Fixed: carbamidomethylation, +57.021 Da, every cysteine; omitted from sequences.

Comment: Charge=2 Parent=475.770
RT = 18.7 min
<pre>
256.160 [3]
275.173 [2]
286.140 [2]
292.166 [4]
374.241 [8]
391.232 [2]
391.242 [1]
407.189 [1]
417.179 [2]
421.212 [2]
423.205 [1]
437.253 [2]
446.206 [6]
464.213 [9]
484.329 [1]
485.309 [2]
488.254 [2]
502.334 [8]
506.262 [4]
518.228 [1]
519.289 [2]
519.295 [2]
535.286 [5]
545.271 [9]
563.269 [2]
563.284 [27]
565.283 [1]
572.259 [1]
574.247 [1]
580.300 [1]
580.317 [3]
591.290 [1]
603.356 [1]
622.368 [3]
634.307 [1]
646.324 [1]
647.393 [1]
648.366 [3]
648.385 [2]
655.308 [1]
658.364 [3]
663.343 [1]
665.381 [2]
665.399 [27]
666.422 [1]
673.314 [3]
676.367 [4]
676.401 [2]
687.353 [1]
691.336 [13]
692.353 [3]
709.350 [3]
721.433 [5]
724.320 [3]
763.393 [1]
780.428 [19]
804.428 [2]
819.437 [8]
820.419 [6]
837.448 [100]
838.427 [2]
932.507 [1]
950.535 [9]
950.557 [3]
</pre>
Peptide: IGDYKVQK
Assignment confidence: firm, 99%
Modified residues: none
Calculated monoisotopic mass: 949.5233 Da
Bonds covered: 7 of 7
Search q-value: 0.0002
Stretches of unproven order: none
Ion assignments: 275.173 (y2+); 286.140 (b3+); 292.166 (int YK); 374.241 (y3+); 391.232 (int YKV); 464.213 (int GDYK); 484.329 (y4-H2O+); 485.309 (y4-NH3+); 502.334 (y4+); 506.262 (int DYKV); 519.295 (int YKVQ); 648.366 (y5-NH3+); 665.399 (y5+); 676.367 (b6+); 763.393 (y6-NH3+); 780.428 (y6+); 804.428 (b7+); 819.437 (y7-H2O+); 820.419 (y7-NH3+); 837.448 (y7+); 950.535 (p+)

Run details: Organism(s): Chryseobacterium nematophagum. Sample details: material: culture supernatant (secreted proteins); time: overnight culture; extract: TCA precipitation. The peptides result from digestion with trypsin. Instrument of acquisition: timsTOF HT.